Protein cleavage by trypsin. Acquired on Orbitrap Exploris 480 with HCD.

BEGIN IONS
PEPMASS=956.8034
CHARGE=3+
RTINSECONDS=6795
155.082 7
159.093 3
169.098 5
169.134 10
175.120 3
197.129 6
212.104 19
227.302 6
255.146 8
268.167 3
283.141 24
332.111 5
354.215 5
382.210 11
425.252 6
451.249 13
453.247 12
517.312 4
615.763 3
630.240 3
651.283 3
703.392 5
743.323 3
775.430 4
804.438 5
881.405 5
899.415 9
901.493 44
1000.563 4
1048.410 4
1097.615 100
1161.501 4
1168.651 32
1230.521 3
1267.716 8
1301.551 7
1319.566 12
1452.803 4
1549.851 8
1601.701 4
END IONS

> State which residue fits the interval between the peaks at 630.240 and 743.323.
Measured gap 113.083 versus residue mass 113.084: a match to leucine or isoleucine (L/I).

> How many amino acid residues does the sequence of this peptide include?
It contains 29 residues.

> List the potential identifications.
GPTSDGDLGVC[Methylthio]ISAPGGAVAPVPTWTLQR
Probability: 0.99
Competing matches: nothing close

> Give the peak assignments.
175.120	y1 +R
517.312	y4 +TLQ
703.392	y5 +W
804.438	y6 +T
901.493	y7 +P
451.249	y7^2+
1000.563	y8 +V
1097.615	y9 +P
1168.651	y10 +A
1267.716	y11 +V
1452.803	y14 +GGA
1549.851	y15 +P
775.430	y15^2+
155.082	b2 +GP
630.240	b7
743.323	b8 +L
899.415	b10 +GV
1048.410	b11 +C[Methylthio]
1161.501	b12 +I
1319.566	b14 +SA
1601.701	b18
881.405	b10-H2O
1230.521	b13-H2O
1301.551	b14-H2O
169.098	int. AP
169.134	int. PV-CO
197.129	int. PV
212.104	int. PGG
268.167	int. VAP
283.141	int. APGG
382.210	int. PGGAV
453.247	int. PGGAVA
159.093	immonium W

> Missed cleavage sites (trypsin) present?
No missed sites.

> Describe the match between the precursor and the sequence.
The deviation from the calculated m/z of 956.8055 is -2.2 ppm.

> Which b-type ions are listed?
b2, b7, b8, b10, b11, b12, b14 and b18.